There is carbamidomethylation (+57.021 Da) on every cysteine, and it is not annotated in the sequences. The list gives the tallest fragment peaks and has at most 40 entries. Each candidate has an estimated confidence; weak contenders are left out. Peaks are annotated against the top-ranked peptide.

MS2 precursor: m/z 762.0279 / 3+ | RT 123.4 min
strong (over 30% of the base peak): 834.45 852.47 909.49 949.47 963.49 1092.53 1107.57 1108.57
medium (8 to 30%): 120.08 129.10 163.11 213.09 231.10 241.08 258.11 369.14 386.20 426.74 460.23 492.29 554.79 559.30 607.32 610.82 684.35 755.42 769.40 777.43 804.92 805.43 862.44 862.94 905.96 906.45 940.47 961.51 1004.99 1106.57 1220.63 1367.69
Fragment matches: 120.08 immonium F, 231.10 a2, 241.08 b2-H2O, 258.11 EQ internal, 369.14 b3-H2O, 492.29 y4, 607.32 y5, 610.82 y11++, 684.35 y12++, 769.40 y14++, 777.43 y7, 804.92 y15++, 805.43 y15++ iso1, 834.45 y8, 862.44 y16++, 862.94 y16++ iso1, 905.96 y17++, 940.47 y18-H2O++, 949.47 y18++, 963.49 y9, 1004.99 y19-NH3++, 1092.53 y10, 1220.63 y11, 1367.69 y12
Candidates, best first: {"EEQSSDAGLFKEEGGLDFLGR": "high"}
Elemental formula: C98H150N26O37; Theoretical neutral mass: 2283.0655 Da; Mass error: -1.6 ppm; Share of listed intensity explained: 54%; Bonds covered: 13 of 20; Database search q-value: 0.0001; Taxon: Homo sapiens; Observed mass: 2283.062 Da; Residues whose order the peaks leave open: E1-Q3, G8-L9, G15-L16, F18-R21

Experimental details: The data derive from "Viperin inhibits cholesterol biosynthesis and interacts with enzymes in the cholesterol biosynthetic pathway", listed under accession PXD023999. Sample source (organism): Homo sapiens. The study asks how the antiviral protein viperin affects cholesterol biosynthesis and which proteins it binds. FLAG-tagged viperin or empty vector was expressed in HEK293T cells, and anti-FLAG immunoprecipitates were analysed by label-free proteomics in triplicate to define the viperin interactome. Recorded for this sample: strain: HEK293T; material: cells; genotype: 3x-FLAG empty vector; treatment: anti-FLAG pull-down; extract: anti-FLAG immunoprecipitation. Peptides were generated by digestion with trypsin. Fragmentation by HCD; spectra measured on Orbitrap Fusion.